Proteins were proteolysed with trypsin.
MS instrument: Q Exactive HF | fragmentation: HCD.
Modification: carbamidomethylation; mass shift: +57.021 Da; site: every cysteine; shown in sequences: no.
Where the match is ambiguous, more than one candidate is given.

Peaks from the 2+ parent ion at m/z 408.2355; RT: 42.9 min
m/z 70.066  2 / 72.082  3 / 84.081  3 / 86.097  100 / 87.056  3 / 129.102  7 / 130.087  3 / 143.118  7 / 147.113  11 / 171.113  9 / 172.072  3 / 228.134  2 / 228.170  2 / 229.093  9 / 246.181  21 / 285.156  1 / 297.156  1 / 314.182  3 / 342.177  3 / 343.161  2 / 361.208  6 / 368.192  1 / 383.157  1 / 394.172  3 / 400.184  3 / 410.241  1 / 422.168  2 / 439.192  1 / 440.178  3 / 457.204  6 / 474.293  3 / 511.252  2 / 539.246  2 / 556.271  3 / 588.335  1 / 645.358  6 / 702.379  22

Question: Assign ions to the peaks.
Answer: 147.113 = y1 +K; 246.181 = y2 +V; 361.208 = y3 +D; 474.293 = y4 +L; 588.335 = y5 +N; 645.358 = y6 +G; 702.379 = y7 +G; 171.113 = b2 +LG; 228.134 = b3 +G; 342.177 = b4 +N; 129.102 = y1-H2O; 130.087 = y1-NH3; 228.170 = y2-H2O; 143.118 = a2; 314.182 = a4; 172.072 = internal GN; 229.093 = internal GGN; 285.156 = internal GNL; 343.161 = internal NLD; 400.184 = internal GNLD; 72.082 = imm(V); 84.081 = imm(K-NH3); 86.097 = imm(L/I); 87.056 = imm(N)

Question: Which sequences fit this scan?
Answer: LGGNLDVK (high)

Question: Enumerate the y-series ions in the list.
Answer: y1, y2, y3, y4, y5, y6 and y7.